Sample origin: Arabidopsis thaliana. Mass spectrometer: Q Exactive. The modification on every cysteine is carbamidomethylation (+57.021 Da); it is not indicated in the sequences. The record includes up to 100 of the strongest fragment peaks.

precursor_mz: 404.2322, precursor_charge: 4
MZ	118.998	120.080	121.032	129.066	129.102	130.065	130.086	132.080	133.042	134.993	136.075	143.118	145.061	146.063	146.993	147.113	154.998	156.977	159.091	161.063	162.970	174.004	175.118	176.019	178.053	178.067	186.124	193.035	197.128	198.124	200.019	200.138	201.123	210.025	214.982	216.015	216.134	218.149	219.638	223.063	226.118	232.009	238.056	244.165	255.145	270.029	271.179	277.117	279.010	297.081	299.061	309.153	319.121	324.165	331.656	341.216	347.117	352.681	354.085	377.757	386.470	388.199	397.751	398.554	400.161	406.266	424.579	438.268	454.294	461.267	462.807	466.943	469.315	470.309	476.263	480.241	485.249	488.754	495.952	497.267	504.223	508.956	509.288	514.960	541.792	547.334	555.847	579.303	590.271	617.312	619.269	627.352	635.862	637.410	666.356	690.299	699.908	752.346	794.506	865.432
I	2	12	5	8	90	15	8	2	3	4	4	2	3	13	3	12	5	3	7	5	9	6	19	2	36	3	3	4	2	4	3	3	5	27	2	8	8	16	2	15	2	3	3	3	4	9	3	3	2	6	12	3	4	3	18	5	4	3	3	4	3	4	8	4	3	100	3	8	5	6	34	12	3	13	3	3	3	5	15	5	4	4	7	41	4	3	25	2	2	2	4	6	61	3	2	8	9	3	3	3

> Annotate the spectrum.
b2 at 129.066; immonium C(cam) at 133.042; internal GS at 145.061; immonium W at 159.091; y1 at 175.118; internal GK at 186.124; internal PV at 197.128; internal SK-H2O at 198.124; internal SK at 216.134; y7^3+ at 271.179; internal CW-CO at 319.121; internal CW at 347.117; y6^2+ at 377.757; y13^4+ at 386.470; y7-NH3^2+ at 397.751; y7^2+ at 406.266; y8-NH3^2+ at 454.294; y8^2+ at 462.807; y11^3+ at 466.943; y4 at 470.309; y12^3+ at 495.952; b5 at 504.223; y13^3+ at 514.960; y9-NH3^2+ at 547.334; y9^2+ at 555.847; y10-NH3^2+ at 627.352; y10^2+ at 635.862; b6 at 690.299; y11^2+ at 699.908

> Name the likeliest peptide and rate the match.
#1 AGSKCWLGKRPVVR (prob. 99%)